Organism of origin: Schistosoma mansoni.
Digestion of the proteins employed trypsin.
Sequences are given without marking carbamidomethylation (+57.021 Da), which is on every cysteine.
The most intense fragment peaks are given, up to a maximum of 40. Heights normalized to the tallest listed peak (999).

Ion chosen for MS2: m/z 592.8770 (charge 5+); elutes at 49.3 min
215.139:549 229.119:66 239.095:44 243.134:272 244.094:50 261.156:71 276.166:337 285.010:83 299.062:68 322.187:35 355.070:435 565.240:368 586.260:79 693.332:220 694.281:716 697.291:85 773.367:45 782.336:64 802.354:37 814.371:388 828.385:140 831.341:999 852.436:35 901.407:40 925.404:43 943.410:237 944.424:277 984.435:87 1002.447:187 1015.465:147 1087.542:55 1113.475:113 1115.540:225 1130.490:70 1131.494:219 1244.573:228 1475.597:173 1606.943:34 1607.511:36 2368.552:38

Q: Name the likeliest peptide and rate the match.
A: LEAERDNLDSTLKDTEDALHECETR
Confidence in the match: near certain

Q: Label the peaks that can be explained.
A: 215.14 = a2 | 229.12 = int. LD | 243.13 = b2 | 276.17 = y2 | 322.19 = int. ALH | 565.24 = y4 | 694.28 = y5 | 802.35 = y13++ | 828.39 = b7 | 831.34 = y6 | 944.42 = y7 | 1015.47 = y8 | 1130.49 = y9 | 1244.57 = b11 | 1475.60 = y12

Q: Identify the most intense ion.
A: The m/z 831.341 peak is y6, meaning the last 6 residues (HECETR), charge 1+.

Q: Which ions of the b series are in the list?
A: b2, b7 and b11.